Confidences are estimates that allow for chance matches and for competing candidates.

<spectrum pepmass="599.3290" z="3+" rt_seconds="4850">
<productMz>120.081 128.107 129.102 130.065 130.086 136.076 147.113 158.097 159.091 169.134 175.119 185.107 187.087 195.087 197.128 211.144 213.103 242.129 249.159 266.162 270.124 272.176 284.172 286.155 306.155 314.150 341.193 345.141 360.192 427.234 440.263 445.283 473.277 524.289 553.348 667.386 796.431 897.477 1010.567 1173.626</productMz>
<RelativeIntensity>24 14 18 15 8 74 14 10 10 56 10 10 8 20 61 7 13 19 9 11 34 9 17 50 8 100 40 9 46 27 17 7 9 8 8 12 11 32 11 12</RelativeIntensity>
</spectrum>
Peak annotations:
mz,ion
147.113,y1
284.172,y2
341.193,y3
440.263,y4
553.348,y5
667.386,y6
796.431,y7
897.477,y8
1010.567,y9
1173.626,y10
314.150,b2
427.234,b3
524.289,b4
129.102,y1-H2O
130.086,y1-NH3
266.162,y2-H2O
286.155,a2
169.134,internal-PV-CO
195.087,internal-GH
197.128,internal-PV
211.144,internal-IP
345.141,internal-TEN
360.192,internal-PVY
473.277,internal-IPVY
136.076,immonium Y
159.091,immonium W
Leading candidate: [Delta:H(2)C(2)]-TWIPVYITENLVGHK (confidence 0.85)
Monoisotopic mass: 1794.9669 Da
Cleavages seen: 13 of 14
Protein: Small ribosomal subunit protein uS19 (rpsS, Q73PM8)
Location: 56-70
Protein's organism: Treponema denticola
Measured neutral mass: 1794.965 Da
Residues whose order the peaks leave open: T1-W2

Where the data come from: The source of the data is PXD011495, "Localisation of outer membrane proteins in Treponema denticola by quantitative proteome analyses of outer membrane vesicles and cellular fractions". Sample: Treponema denticola ATCC 35405. SDS-PAGE for 6 min, in-gel trypsin digestion, Orbitrap (Q Exactive) LC-MS/MS, label-free quantification with MaxQuant. Recorded for this sample: strain: ATCC 35405. Digest: trypsin. The instrument in this experiment was Q Exactive.